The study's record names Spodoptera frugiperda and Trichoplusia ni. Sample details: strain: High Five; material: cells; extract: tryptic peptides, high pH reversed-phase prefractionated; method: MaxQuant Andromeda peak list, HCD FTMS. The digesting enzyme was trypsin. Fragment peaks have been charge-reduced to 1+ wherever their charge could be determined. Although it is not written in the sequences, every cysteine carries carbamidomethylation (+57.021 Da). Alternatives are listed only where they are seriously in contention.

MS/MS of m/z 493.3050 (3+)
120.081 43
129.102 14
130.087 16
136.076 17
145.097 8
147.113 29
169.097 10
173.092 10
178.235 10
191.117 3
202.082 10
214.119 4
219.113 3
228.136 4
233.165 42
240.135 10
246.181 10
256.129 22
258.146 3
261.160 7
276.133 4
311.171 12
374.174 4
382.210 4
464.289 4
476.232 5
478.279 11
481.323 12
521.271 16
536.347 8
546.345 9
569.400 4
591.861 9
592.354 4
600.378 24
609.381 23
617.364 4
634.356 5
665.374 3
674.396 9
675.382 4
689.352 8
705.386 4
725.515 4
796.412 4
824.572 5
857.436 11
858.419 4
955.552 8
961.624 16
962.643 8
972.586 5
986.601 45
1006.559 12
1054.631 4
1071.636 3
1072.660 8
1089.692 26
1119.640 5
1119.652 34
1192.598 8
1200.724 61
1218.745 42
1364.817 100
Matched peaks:
  147.113 y1
  246.181 y2
  569.400 y5
  824.572 y7
  961.624 y8
  481.323 y8++
  1089.692 y9
  609.381 y10++
  1364.817 y11
  261.160 b2
  1006.559 b8
  1119.640 b9
  129.102 y1-H2O
  130.087 y1-NH3
  1072.660 y9-NH3
  1200.724 y10-NH3
  674.396 y11-NH3++
  233.165 a2
  276.133 internal FQ
  120.081 immonium F
Ranked matches:
1. LFQQHVRPLLVK 99%
Modified residues: none; Monoisotopic mass: 1476.8929 Da; Mass error: +0.2 ppm; Observed mass: 1476.893 Da